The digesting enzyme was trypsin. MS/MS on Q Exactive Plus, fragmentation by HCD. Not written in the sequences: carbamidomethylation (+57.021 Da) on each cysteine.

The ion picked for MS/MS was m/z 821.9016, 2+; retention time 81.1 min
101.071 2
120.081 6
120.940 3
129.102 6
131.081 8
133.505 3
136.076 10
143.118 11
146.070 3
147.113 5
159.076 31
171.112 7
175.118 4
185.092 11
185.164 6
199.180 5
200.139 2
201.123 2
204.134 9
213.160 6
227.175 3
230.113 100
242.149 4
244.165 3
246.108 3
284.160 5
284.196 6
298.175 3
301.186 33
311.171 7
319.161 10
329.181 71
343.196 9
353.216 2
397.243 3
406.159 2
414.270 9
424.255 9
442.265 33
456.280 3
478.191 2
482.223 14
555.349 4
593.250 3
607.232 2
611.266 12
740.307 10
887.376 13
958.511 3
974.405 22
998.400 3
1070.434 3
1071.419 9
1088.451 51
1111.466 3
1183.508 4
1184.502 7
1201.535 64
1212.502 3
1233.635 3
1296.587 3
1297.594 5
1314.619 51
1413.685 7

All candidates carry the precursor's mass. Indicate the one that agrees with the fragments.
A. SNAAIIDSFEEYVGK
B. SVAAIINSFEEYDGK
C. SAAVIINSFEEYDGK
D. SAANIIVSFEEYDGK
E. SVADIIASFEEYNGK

SAAVIINSFEEYDGK, listed as C.

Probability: 0.99
What each peak is:
ion	m/z
immonium F	120.081
y1-H2O+	129.102
a2+	131.081
immonium Y	136.076
int(AV-CO)	143.118
y1+	147.113
b2+	159.076
int(AV)	171.112
int(VI-CO)	185.164
int(II-CO)	199.180
y2+	204.134
int(VI)	213.160
int(II)	227.175
b3+	230.113
int(AAV)	242.149
int(AVI)	284.196
a4+	301.186
b4-H2O+	311.171
y3+	319.161
b4+	329.181
int(FEE)	406.159
a5+	414.270
b5-H2O+	424.255
b5+	442.265
int(NSFE)	478.191
y4+	482.223
b6+	555.349
y5-H2O+	593.250
y5+	611.266
y6+	740.307
y7+	887.376
y8+	974.405
y9-H2O+	1070.434
y9-NH3+	1071.419
y9+	1088.451
y10-NH3+	1184.502
y10+	1201.535
y11-NH3+	1297.594
y11+	1314.619
y12+	1413.685